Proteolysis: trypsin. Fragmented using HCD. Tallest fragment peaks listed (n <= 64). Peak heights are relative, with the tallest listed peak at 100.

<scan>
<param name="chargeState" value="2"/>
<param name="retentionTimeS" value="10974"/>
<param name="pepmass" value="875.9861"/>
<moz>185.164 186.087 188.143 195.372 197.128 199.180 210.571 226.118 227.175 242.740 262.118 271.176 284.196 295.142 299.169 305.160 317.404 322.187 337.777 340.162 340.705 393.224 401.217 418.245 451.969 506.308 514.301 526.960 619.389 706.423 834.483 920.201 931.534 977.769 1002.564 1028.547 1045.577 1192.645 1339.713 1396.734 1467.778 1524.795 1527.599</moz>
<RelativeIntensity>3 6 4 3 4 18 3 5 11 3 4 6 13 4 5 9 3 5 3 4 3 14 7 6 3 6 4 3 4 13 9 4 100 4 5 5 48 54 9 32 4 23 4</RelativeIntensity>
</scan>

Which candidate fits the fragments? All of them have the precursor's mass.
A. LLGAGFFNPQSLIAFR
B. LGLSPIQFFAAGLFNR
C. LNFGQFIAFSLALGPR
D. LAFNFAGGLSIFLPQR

Option A. Series b and y, matched ions: 15 for A, 2 for B, 1 for C and 0 for D.

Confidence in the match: 0.99
Fragment matches: 931.534 is y8, 1192.645 is y10, 1045.577 is y9, 1396.734 is y12, 1524.795 is y14, 199.180 is a2, 393.224 is y3, 706.423 is y6, 284.196 is b3, 227.175 is b2, 834.483 is y7, 305.160 is y2-NH3, 1339.713 is y11, 506.308 is y4, 186.087 is int GAG, 226.118 is int PQ, 322.187 is y2, 1028.547 is y9-NH3, 299.169 is int LGAG, 619.389 is y5, 262.118 is int FN, 1467.778 is y13, 340.162 is int NPQ, 295.142 is int FF